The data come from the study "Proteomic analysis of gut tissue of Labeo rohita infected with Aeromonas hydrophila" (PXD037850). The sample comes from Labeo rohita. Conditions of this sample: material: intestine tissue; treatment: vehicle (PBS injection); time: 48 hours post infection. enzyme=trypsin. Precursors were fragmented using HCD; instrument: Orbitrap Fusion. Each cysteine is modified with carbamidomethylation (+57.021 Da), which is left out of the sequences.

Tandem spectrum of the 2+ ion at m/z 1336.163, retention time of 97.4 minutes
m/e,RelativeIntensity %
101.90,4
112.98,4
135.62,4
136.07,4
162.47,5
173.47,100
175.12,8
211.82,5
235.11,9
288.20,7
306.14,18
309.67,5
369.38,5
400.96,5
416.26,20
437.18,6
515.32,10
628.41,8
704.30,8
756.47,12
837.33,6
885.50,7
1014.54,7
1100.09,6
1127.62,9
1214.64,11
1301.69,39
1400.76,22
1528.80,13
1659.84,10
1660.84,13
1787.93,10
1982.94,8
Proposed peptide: YAAMLNGYQMQVSSLEEQLVQLR
Confidence: very high
PTMs: none
Chemical formula: C116H187N31O37S2
Calculated mass: 2670.3146 Da
Intensity explained: 59%
Backbone bonds with an ion: 17 of 22
Taxon: Labeo rohita
Stretches of unproven order: Y1-A2, L5-Y8
Interpreted peaks: 136.07 -> imm(Y), 175.12 -> y1, 235.11 -> b2, 288.20 -> y2, 306.14 -> b3, 416.26 -> y3, 437.18 -> b4, 515.32 -> y4, 628.41 -> y5, 704.30 -> b7-NH3, 756.47 -> y6, 885.50 -> y7, 1014.54 -> y8, 1127.62 -> y9, 1301.69 -> y11, 1400.76 -> y12, 1528.80 -> y13, 1659.84 -> y14, 1660.84 -> y14 isotope, 1787.93 -> y15